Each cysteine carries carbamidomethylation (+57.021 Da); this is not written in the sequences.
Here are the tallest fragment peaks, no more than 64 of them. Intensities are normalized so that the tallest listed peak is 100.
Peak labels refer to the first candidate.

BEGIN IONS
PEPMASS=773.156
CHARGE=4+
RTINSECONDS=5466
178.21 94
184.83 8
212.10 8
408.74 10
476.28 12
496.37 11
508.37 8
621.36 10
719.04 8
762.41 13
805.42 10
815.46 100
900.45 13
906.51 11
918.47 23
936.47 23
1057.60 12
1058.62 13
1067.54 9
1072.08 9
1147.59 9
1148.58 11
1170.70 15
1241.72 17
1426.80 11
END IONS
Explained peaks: 476.28 = y4; 815.46 = y7; 1057.60 = y8; 1170.70 = y9; 1241.72 = y10; 621.36 = y10²⁺; 1426.80 = y12; 906.51 = y16²⁺; 762.41 = b7; 936.47 = b9; 1147.59 = b11; 918.47 = b9-H2O; 212.10 = internal PN
Proposed sequence: VPHSLDLSSPNMANTVNAALK[GG]PLETLSR (highly likely)
Chemical formula: C132H221N39O44S
Matched intensity: 57%
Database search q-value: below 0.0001
Species: Homo sapiens
Precursor neutral mass: 3088.595 Da
Order not shown by the fragments: V1-L7, P10-N11, A13-V16, N17-A18, P22-E24, T25-R28

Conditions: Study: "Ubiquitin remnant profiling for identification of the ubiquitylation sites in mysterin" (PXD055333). Sample from Homo sapiens. Conditions of this sample: strain: HEK293T; material: cells; genotype: mysterin RING finger mutant (H4014N) overexpression; extract: K-ε-GG ubiquitin remnant peptide enrichment. Protease for the digest: trypsin. Instrument used: Orbitrap Fusion Lumos. Fragmentation used: HCD.